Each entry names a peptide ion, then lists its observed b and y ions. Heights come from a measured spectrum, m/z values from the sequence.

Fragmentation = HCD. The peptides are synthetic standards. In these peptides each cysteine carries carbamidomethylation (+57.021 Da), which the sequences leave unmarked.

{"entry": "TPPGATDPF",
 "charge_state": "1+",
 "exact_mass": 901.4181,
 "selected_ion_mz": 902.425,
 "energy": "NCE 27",
 "ms2": {"199.108": [23, "b2"], "263.139": [11, "y2"], "296.160": [6, "b3"], "353.182": [5, "b4"], "378.166": [5, "y3"], "424.219": [25, "b5"], "525.267": [17, "b6"], "640.294": [100, "b7"], "704.325": [56, "y7"], "737.346": [4, "b8"], "801.378": [52, "y8"]}}

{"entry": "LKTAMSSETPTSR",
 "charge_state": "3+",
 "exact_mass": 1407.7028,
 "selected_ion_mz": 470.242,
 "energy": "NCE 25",
 "ms2": {"175.119": [1, "y1"], "230.629": [40, "y4²⁺"], "242.186": [9, "b2"], "262.151": [1, "y2"], "281.153": [12, "y5²⁺"], "343.234": [2, "b3"], "363.199": [9, "y3"], "414.271": [2, "b4"], "424.713": [5, "b8²⁺"], "432.707": [1, "y8²⁺"], "460.251": [100, "y4"], "475.237": [8, "b9²⁺"], "545.312": [6, "b5"], "561.299": [29, "y5"], "632.344": [5, "b6"], "648.317": [2, "y12²⁺"], "690.342": [8, "y6"], "719.376": [6, "b7"], "777.374": [3, "y7"], "848.418": [17, "b8"], "864.406": [3, "y8"], "949.466": [9, "b9"]}}

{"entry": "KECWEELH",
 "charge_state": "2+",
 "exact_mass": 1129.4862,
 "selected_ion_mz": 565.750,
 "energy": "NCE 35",
 "ms2": {"156.077": [100, "y1"], "258.145": [4, "b2"], "269.161": [20, "y2"], "302.631": [1, "b4²⁺"], "357.166": [1, "y5²⁺"], "398.203": [6, "y3"], "418.175": [3, "b3"], "437.182": [1, "y6²⁺"], "527.246": [5, "y4"], "604.255": [1, "b4"], "713.325": [4, "y5"], "733.297": [2, "b5"], "862.340": [5, "b6"], "873.356": [6, "y6"], "975.424": [4, "b7"], "1002.399": [5, "y7"]}}

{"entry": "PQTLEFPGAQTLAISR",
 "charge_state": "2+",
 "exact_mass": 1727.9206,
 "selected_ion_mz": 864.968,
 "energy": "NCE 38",
 "ms2": {"175.119": [34, "y1"], "226.119": [99, "b2"], "262.151": [12, "y2"], "327.166": [55, "b3"], "440.250": [8, "b4"], "446.272": [11, "y4"], "569.293": [17, "b5"], "788.462": [7, "y7"], "916.521": [14, "y9"], "1013.574": [100, "y10"], "1160.642": [38, "y11"], "1289.685": [20, "y12"], "1402.769": [13, "y13"], "1503.817": [18, "y14"]}}

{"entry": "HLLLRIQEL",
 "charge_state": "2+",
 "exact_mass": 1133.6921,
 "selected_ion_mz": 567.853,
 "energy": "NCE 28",
 "ms2": {"132.102": [2, "y1"], "251.150": [68, "b2"], "261.145": [1, "y2"], "317.213": [1, "b5²⁺"], "364.234": [8, "b3"], "373.755": [1, "b6²⁺"], "389.203": [1, "y3"], "437.785": [12, "b7²⁺"], "477.318": [3, "b4"], "499.324": [1, "y8²⁺"], "502.306": [21, "b8²⁺"], "633.419": [3, "b5"], "658.388": [7, "y5"], "746.504": [2, "b6"], "771.472": [23, "y6"], "874.562": [4, "b7"], "884.556": [100, "y7"], "997.640": [41, "y8"], "1003.605": [1, "b8"]}}

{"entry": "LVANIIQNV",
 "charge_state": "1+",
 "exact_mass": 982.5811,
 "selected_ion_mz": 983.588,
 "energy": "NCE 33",
 "ms2": {"213.160": [50, "b2"], "284.197": [38, "b3"], "398.240": [100, "b4"], "511.324": [48, "b5"]}}

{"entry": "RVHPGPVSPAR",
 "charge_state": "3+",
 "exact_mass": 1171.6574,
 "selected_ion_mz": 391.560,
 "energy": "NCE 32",
 "ms2": {"172.108": [8, "y3²⁺"], "175.119": [25, "y1"], "197.121": [10, "b3²⁺"], "274.159": [17, "b5²⁺"], "313.685": [35, "y6²⁺"], "343.209": [22, "y3"], "390.722": [12, "y8²⁺"], "393.236": [100, "b3"], "430.241": [44, "y4"], "529.309": [29, "y5"], "547.310": [20, "b5"], "626.362": [42, "y6"], "683.383": [49, "y7"]}}

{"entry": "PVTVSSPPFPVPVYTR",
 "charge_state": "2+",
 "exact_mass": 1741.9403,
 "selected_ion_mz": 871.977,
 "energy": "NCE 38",
 "ms2": {"175.119": [34, "y1"], "197.128": [82, "b2"], "276.167": [7, "y2"], "298.176": [80, "b3"], "397.245": [8, "b4"], "439.230": [18, "y3"], "538.298": [26, "y4"], "538.300": [26, "y9²⁺"], "586.827": [26, "y10²⁺"], "635.351": [51, "y5"], "734.420": [8, "y6"], "831.472": [53, "y7"], "978.541": [9, "y8"], "1075.594": [39, "y9"], "1172.646": [100, "y10"], "1259.678": [23, "y11"], "1346.710": [37, "y12"], "1445.779": [10, "y13"], "1546.826": [13, "y14"]}}

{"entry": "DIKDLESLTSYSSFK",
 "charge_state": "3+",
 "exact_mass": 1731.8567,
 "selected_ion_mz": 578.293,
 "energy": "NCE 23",
 "ms2": {"147.113": [2, "y1"], "229.118": [7, "b2"], "294.181": [3, "y2"], "316.158": [1, "y5²⁺"], "357.213": [3, "b3"], "357.687": [4, "b6²⁺"], "359.674": [5, "y6²⁺"], "381.213": [4, "y3"], "401.203": [14, "b7²⁺"], "410.198": [29, "y7²⁺"], "457.745": [9, "b8²⁺"], "466.740": [4, "y8²⁺"], "468.245": [17, "y4"], "472.240": [3, "b4"], "508.269": [25, "b9²⁺"], "510.256": [1, "y9²⁺"], "551.785": [1, "b10²⁺"], "585.324": [7, "b5"], "631.309": [36, "y5"], "631.319": [36, "y11²⁺"], "633.317": [3, "b11²⁺"], "676.833": [1, "b12²⁺"], "714.367": [18, "b6"], "718.341": [73, "y6"], "720.349": [5, "b13²⁺"], "752.880": [8, "y13²⁺"], "801.399": [48, "b7"], "819.388": [100, "y7"], "914.483": [18, "b8"], "932.472": [6, "y8"], "1015.531": [3, "b9"], "1019.504": [6, "y9"]}}

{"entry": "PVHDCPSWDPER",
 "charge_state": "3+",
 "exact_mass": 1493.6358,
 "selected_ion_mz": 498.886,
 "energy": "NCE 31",
 "ms2": {"175.119": [13, "y1"], "197.128": [3, "b2"], "201.111": [9, "y3²⁺"], "258.624": [2, "y4²⁺"], "304.162": [3, "y2"], "305.126": [7, "b5²⁺"], "334.187": [4, "b3"], "351.664": [1, "y5²⁺"], "353.652": [6, "b6²⁺"], "397.169": [10, "b7²⁺"], "401.214": [100, "y3"], "443.706": [6, "y7²⁺"], "449.214": [10, "b4"], "516.241": [28, "y4"], "547.722": [2, "b9²⁺"], "609.245": [22, "b5"], "702.321": [26, "y5"], "706.298": [1, "b6"], "789.353": [8, "y6"], "793.330": [11, "b7"], "886.405": [3, "y7"], "1094.436": [1, "b9"]}}

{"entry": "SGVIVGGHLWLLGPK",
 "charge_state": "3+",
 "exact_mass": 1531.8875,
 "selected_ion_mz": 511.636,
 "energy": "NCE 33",
 "ms2": {"145.061": [9, "b2"], "147.113": [10, "y1"], "244.129": [36, "b3"], "244.166": [10, "y2"], "301.187": [20, "y3"], "357.213": [6, "b4"], "357.221": [6, "y6²⁺"], "414.271": [9, "y4"], "482.292": [21, "y8²⁺"], "510.803": [14, "y9²⁺"], "527.355": [10, "y5"], "539.314": [66, "y10²⁺"], "588.848": [100, "y11²⁺"], "645.390": [57, "y12²⁺"], "694.924": [4, "y13²⁺"], "713.434": [34, "y6"], "826.519": [31, "y7"], "1077.620": [29, "y10"], "1176.689": [5, "y11"]}}

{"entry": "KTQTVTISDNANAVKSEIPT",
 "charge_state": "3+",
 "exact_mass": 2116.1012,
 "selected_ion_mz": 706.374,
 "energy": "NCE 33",
 "ms2": {"120.066": [1, "y1"], "217.118": [100, "y2"], "230.150": [1, "b2"], "330.202": [1, "y3"], "358.208": [2, "b3"], "459.256": [3, "b4"], "515.282": [1, "y10²⁺"], "544.783": [1, "b10²⁺"], "558.325": [7, "b5"], "580.301": [4, "b11²⁺"], "629.817": [1, "y12²⁺"], "637.323": [1, "b12²⁺"], "659.372": [3, "b6"], "672.841": [5, "b13²⁺"], "673.333": [4, "y13²⁺"], "674.372": [2, "y6"], "722.376": [1, "b14²⁺"], "772.456": [5, "b7"], "829.933": [1, "y16²⁺"], "829.939": [1, "b16²⁺"], "844.477": [1, "y8"], "859.488": [1, "b8"], "880.457": [1, "y17²⁺"], "894.460": [4, "b17²⁺"], "951.002": [1, "b18²⁺"], "958.520": [1, "y9"], "974.515": [2, "b9"], "1088.558": [1, "b10"], "1159.595": [1, "b11"], "1273.638": [1, "b12"], "1344.675": [1, "b13"], "1345.659": [1, "y13"], "1443.744": [1, "b14"]}}